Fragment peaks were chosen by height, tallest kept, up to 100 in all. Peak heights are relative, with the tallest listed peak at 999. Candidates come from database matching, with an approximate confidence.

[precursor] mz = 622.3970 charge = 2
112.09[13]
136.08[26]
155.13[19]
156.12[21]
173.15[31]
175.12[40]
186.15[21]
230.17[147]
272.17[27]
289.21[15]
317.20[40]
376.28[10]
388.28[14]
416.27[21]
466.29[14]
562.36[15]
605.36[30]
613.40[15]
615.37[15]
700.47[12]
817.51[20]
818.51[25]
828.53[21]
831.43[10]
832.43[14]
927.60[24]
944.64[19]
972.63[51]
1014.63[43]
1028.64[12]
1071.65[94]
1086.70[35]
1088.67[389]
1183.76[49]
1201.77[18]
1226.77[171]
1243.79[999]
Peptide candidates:
1. (tmt)-SVQAK(tmt)PR 90%
Chemical formula: C49[13C]8H100N14[15N]2O14; Mass error: -1.6 ppm; Explained intensity: 58%; Bonds covered: 6 of 6
Assignments: 112.09 (imm R-NH3); 175.12 (y1); 230.17 (tag ion); 272.17 (y2); 289.21 (a1); 317.20 (b1); 388.28 (a2); 416.27 (b2); 613.40 (precursor-H2O^2); 615.37 (b4); 700.47 (y4); 828.53 (y5); 927.60 (y6); 944.64 (a5); 972.63 (b5); 1243.79 (precursor)

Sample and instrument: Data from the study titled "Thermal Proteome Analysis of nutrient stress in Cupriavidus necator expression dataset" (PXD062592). Sample source (organism): Cupriavidus necator H16. Experimental condition: strain: H16; material: cells. Enzyme: trypsin. Instrument: Q Exactive. Note that fragments of known charge are reported as if singly charged.